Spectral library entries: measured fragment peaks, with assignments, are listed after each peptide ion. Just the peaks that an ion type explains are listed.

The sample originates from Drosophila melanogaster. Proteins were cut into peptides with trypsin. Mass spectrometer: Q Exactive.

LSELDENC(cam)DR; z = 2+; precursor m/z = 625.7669
173.128 24 a2
175.120 42 y1
183.112 11 b2-H2O
201.123 26 b2
217.083 13 internal-SE
312.154 35 b3-H2O
564.222 14 y4
693.270 25 y5
808.293 100 y6
921.373 79 y7
1050.423 14 y8
1137.445 40 y9
Match confidence: 99%